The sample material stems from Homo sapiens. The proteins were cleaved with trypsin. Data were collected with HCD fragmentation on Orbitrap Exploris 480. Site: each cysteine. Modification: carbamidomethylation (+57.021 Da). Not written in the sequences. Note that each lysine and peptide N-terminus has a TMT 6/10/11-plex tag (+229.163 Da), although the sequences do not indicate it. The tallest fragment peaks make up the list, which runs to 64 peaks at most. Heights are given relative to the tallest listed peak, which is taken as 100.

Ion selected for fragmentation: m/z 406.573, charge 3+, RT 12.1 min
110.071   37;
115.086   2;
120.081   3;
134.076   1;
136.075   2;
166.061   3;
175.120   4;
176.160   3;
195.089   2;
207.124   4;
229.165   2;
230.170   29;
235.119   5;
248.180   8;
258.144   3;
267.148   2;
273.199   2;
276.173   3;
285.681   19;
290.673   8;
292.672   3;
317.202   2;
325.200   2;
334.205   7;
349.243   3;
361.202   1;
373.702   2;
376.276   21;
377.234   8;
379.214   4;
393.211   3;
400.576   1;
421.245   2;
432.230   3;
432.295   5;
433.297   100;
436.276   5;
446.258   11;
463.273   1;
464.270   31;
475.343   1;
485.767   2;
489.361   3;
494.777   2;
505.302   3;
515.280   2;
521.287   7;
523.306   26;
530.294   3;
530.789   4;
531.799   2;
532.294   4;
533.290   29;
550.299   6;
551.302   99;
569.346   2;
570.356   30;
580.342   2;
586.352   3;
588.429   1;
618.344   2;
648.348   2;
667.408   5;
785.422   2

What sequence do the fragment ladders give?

The precursor ion at m/z 406.573 carries charge 3+, so its neutral mass is 1216.697 Da.

The y series goes from the C-terminus, and its starting value is water plus a proton (19.018):
y1 376.276: +357.258 = K(+229.16)
y2 433.297: +57.021 = G
y3 570.356: +137.059 = H
y4 667.408: +97.052 = P
What remains between the final y ion and the whole peptide (MH+)? 550.30 = a stretch that the mass alone does not identify

From a start of one proton (1.007), the b ions read from the N-terminal end:
b1 377.234: +376.227 = F with the terminal +229.16
b2 464.270: +87.036 = S
b3 551.302: +87.032 = S
b4 648.348: +97.046 = P
b5 785.422: +137.074 = H
Final b -> MH+ less water: 414.27 = possibly G + K(+229.16)

FSSPHGK matches; calculated mass 1216.697 Da.

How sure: secure
Interpreted peaks:
376.28,y1
433.30,y2
570.36,y3
285.68,y3++
667.41,y4
334.21,y4++
421.25,y6++
377.23,b1
464.27,b2
551.30,b3
648.35,b4
785.42,b5
393.21,b5++
446.26,b2-H2O
533.29,b3-H2O
349.24,a1
436.28,a2
523.31,a3
195.09,HG internal
207.12,PH-CO internal
235.12,PH internal
110.07,imm(H)
120.08,imm(F)
230.17,whole tag